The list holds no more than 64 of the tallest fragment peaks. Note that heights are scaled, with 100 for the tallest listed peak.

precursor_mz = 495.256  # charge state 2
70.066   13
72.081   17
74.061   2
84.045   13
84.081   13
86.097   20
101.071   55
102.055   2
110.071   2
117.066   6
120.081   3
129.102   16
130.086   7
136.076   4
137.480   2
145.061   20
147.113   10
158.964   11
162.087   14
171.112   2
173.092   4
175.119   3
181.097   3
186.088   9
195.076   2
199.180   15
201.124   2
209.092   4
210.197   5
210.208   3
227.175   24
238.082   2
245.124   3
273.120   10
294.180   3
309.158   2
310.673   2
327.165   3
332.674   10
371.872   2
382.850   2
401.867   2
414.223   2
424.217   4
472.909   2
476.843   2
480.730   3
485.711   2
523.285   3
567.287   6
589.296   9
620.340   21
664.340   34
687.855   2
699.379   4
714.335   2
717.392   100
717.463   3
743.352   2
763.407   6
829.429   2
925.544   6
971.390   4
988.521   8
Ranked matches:
1. SGQPPTQFK (confident, 99%)
Modified residues: none
Theoretical neutral mass: 988.4978 Da
Intensity explained: 55%
Bonds covered: 6 of 8
Protein match: Uncharacterized protein (NVIE_027290, A0A060HPE4)
Protein positions: 299-307
Taxon: Nitrososphaera viennensis
Measured neutral mass: 988.497 Da
Order not fixed by the main ion series: S1-G2, T6-Q7
Assignments:
immonium P: 70.066
immonium T: 74.061
immonium Q-NH3: 84.045
immonium K-NH3: 84.081
immonium Q: 101.071
a2+: 117.066
immonium F: 120.081
y1-H2O+: 129.102
y1-NH3+: 130.086
b2+: 145.061
y1+: 147.113
a3+: 245.124
b3+: 273.120
y2+: 294.180
internal PTQ-H2O: 309.158
y5++: 310.673
internal PTQ: 327.165
y7-H2O++: 414.223
internal QPPT: 424.217
y4+: 523.285
y5+: 620.340
y6-H2O+: 699.379
y6+: 717.392

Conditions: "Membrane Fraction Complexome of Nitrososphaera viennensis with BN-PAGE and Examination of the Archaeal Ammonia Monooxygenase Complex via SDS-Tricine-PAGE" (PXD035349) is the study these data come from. organism=Nitrososphaera viennensis EN76. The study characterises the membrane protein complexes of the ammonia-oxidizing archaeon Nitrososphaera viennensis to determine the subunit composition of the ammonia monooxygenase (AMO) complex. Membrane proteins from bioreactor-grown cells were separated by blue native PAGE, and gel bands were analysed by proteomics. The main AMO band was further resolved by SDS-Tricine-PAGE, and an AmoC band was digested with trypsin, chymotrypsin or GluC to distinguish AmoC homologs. Sample details: strain: EN76; material: membrane fraction; medium: freshwater medium with ammonium chloride and pyruvate; setting: continuous bioreactor culture; extract: n-dodecyl-beta-D-maltoside solubilised membrane proteins, gel bands. Digestion of the proteins employed trypsin. Tandem mass spectra were obtained on Q Exactive HF. Processing: isotope clusters collapsed and converted to charge 1; other peaks left as measured.